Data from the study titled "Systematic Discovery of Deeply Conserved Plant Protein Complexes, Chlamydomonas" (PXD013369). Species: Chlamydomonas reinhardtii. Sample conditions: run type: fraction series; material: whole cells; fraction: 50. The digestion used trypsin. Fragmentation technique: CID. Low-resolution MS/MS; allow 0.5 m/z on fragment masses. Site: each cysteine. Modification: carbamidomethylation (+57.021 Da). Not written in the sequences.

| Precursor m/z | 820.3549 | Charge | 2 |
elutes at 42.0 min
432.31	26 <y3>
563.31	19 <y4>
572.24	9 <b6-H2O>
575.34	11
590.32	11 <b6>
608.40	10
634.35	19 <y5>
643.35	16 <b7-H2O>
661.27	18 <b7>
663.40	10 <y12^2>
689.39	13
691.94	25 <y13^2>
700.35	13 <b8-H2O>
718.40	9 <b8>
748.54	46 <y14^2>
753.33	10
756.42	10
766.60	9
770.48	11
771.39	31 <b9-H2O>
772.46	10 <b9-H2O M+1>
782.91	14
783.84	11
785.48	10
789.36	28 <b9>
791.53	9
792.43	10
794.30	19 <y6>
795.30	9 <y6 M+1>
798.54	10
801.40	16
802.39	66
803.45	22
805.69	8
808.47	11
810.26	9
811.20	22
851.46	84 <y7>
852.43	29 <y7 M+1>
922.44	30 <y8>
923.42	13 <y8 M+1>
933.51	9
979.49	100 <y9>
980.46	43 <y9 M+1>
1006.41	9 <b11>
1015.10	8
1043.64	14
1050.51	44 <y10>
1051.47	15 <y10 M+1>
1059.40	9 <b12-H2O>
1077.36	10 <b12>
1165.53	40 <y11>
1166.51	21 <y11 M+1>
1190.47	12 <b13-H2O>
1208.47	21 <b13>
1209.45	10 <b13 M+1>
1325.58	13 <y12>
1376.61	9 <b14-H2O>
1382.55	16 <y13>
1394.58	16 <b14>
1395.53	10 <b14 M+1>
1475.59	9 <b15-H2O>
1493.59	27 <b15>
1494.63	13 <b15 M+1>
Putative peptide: GSLGCDAGAGCAMWVK - secure, 99%
Mods: only the fixed ones | Calculated monoisotopic mass: 1638.6953 Da | Error: -0.0 ppm | Source protein: Peptidase M11 gametolysin domain-containing protein (CHLRE_05g232600v5, A0A2K3DRV8) | Protein positions: 287-302 | Order not shown by the fragments: G1-S2